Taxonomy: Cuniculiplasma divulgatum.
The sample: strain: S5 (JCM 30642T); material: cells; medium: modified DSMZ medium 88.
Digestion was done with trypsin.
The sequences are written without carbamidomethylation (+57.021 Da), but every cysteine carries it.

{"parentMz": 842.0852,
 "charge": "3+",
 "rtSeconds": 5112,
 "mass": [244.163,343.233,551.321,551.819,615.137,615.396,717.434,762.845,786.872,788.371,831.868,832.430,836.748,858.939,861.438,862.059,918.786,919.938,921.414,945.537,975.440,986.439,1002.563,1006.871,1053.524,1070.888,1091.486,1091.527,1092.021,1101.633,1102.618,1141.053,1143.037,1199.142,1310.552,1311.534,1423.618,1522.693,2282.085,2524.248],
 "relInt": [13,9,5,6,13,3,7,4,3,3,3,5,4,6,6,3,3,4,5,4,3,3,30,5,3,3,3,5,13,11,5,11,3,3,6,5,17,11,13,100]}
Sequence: EAPIFQECDYGIVGDLFQVVPK
Reliability: highly likely, 90%
Also possible: n/a
PTMs: only the fixed ones | Formula: C116H174N26O35S | Mass error: -0.7 ppm | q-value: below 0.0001 | Precursor neutral mass: 2523.234 Da | Order taken from the database: E1-Q6, E7-C8, D9-G11, D15-L16, F17-V19, P21-K22
Assigned peaks:
- 244.163: y2
- 343.233: y3
- 551.321: y10(2+)
- 551.819: y10(2+) iso1
- 717.434: y6
- 919.938: y16(2+)
- 945.537: y8
- 975.440: b8
- 1002.563: y9
- 1101.633: y10
- 1310.552: b11
- 1423.618: b12
- 1522.693: b13
- 2524.248: p